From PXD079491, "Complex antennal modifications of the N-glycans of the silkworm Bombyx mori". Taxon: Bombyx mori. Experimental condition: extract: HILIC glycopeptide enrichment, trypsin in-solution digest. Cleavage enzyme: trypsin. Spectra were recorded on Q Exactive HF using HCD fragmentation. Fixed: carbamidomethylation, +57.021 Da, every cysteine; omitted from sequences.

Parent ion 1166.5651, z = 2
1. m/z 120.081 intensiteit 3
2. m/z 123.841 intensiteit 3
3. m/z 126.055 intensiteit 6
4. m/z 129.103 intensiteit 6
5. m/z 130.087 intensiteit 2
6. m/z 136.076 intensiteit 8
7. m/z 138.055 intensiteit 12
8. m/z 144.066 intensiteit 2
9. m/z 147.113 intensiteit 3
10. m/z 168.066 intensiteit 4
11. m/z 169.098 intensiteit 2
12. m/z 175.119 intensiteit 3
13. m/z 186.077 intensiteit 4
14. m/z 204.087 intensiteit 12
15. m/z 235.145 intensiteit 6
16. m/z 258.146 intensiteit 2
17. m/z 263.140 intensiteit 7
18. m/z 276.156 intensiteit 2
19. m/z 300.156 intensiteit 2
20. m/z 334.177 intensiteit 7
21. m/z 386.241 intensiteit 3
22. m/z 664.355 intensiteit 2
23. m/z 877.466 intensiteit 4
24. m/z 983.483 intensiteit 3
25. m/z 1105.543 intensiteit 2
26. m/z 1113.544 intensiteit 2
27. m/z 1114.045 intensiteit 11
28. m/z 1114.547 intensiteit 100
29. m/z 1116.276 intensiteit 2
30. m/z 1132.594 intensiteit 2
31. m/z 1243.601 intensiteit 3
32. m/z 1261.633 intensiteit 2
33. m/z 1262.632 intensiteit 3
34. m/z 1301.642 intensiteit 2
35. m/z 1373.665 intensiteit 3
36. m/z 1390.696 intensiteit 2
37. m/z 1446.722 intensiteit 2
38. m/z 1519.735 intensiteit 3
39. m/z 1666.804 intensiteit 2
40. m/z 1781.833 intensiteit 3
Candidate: YVALDFEQEMQTAAASTSLEK
ID confidence: good
PTMs: none
Theoretical neutral mass: 2331.0940 Da
Precursor mass error: +9.3 ppm
Share of listed intensity explained: 21%
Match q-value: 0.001
Interpreted peaks:
120.081: F immonium
129.103: y1-18
130.087: y1-17
136.076: Y immonium
147.113: y1
235.145: a2
258.146: y2-18
263.140: b2
276.156: y2
334.177: b3
664.355: y6
877.466: y9